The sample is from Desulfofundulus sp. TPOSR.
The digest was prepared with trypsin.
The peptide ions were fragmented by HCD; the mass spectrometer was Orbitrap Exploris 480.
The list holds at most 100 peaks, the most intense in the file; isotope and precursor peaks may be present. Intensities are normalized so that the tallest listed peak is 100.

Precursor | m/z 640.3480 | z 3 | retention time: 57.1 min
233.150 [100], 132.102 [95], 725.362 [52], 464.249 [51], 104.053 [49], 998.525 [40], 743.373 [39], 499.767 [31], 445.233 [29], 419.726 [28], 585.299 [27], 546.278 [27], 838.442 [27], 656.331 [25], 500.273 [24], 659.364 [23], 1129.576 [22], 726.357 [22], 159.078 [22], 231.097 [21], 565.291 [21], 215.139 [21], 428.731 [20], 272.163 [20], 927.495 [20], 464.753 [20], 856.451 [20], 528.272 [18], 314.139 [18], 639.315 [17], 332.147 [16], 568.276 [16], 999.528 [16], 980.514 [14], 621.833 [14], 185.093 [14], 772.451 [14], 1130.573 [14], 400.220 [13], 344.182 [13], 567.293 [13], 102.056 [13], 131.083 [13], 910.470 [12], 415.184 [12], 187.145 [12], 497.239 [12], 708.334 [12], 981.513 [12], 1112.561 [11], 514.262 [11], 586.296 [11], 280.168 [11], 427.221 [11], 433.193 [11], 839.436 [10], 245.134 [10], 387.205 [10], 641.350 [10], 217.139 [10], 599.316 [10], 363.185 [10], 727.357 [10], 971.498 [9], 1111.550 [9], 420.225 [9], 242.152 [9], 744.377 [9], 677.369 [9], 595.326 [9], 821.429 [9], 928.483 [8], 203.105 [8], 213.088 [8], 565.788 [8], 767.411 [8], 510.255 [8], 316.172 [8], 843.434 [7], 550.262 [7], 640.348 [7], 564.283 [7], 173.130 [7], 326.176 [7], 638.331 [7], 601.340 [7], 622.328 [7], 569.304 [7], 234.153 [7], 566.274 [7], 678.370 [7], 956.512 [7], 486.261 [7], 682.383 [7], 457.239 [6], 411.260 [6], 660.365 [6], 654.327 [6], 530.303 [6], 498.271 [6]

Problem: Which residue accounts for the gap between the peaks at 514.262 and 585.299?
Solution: The difference is 71.037, which corresponds to alanine (A), residue mass 71.037.

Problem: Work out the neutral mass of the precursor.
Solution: The neutral mass is 1918.022 Da, from (m/z − 1.00728) × 3.

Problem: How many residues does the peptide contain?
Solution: Peptide length = 19 residues.

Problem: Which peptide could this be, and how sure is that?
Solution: SALQNAASIAAMILTTETL
Confidence in the match: almost certain, 99%

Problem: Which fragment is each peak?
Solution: y1 at 132.102; y2 at 233.150; y5 at 564.283; y6 at 677.369; b2 at 159.078; b3 at 272.163; b4 at 400.220; b5 at 514.262; b6 at 585.299; b7 at 656.331; b8 at 743.373; b9 at 856.451; b10 at 927.495; b11 at 998.525; b12 at 1129.576; y2-H2O at 215.139; y3-H2O at 344.182; y4-H2O at 445.233; y5-H2O at 546.278; y6-H2O at 659.364; y7-H2O at 772.451; b5-NH3 at 497.239; b6-H2O at 567.293; b6-NH3 at 568.276; b7-H2O at 638.331; b8-H2O at 725.362; b9-H2O at 838.442; b10-NH3 at 910.470; b11-H2O at 980.514; b12-H2O at 1111.550; b12-NH3 at 1112.561; a2 at 131.083; precursor³⁺ at 640.348; int. TT-H2O at 185.093; int. TT at 203.105; int. TE-H2O at 213.088; int. MI-CO at 217.139; int. TE at 231.097; int. LQ at 242.152; int. MI at 245.134; int. AMI at 316.172; int. TTE at 332.147; int. IAAM at 387.205; int. TTET at 433.193; immonium E at 102.056; immonium M at 104.053; y2 iso1 at 234.153; b6 iso1 at 586.296; y6-H2O iso1 at 660.365; y6 iso1 at 678.370; b8 iso1 at 744.377; b11-H2O iso1 at 981.513; b11 iso1 at 999.528; b12 iso1 at 1130.573

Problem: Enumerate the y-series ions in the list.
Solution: y1, y2, y5 and y6.

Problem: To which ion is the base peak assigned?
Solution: What appears at m/z 233.150 is y2, namely the last 2 residues (TL), charge 1+.

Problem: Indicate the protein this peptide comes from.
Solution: Chaperonin GroEL (groL, A0A6N7INE3, Desulfofundulus thermobenzoicus), residues 501 to 519 (not unique: other genes encoding it, 1).

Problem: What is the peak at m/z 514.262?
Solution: The peak at m/z 514.262 comes from b5, that is, the first 5 residues (SALQN), charge 1+.